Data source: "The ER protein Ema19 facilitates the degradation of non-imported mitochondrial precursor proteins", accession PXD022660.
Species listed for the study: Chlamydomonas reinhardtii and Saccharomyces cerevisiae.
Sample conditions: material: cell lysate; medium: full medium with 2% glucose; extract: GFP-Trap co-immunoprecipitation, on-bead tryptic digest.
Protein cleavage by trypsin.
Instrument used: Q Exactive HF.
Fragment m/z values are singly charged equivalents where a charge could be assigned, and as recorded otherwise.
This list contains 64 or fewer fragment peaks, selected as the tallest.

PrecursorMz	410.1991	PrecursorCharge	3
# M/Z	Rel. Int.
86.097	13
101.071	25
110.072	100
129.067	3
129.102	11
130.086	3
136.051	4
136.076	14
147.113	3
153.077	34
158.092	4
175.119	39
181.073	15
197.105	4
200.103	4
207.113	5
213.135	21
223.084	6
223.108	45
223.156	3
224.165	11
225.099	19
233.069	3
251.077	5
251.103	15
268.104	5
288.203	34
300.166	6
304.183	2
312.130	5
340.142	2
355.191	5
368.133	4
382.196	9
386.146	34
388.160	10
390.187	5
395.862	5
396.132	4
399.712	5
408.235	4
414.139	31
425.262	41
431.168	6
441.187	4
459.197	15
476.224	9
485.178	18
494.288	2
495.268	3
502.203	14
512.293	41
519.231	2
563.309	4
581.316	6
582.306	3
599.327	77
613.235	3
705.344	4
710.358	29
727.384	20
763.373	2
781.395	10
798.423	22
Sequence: [+43.0058]-HSYAQSSHIR
Assignment confidence: 90%
Molecular formula: C51H77N19O17
Error: +0.8 ppm
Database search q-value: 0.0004
Neutral mass: 1227.575 Da
Residues whose order the peaks leave open: none
Explained peaks: imm(L/I) 86.097, imm(Q) 101.071, imm(H) 110.072, imm(Y) 136.076, a1 153.077, y1-NH3 158.092, y1 175.119, b1 181.073, internal SH-CO 197.105, internal AQ 200.103, y3(2+) 213.135, internal SY-CO 223.108, internal SH 225.099, internal SY 251.103, b2 268.104, y2 288.203, y5(2+) 300.166, internal SSH 312.130, y6-H2O(2+) 355.191, y7(2+) 399.712, y3-NH3 408.235, y3 425.262, b3 431.168, y4-H2O 494.288, y4-NH3 495.268, b4 502.203, y4 512.293, b9-NH3(2+) 519.231, y5-H2O 581.316, y5 599.327, b5-NH3 613.235, y6-NH3 710.358, y6 727.384, y7-NH3 781.395, y7 798.423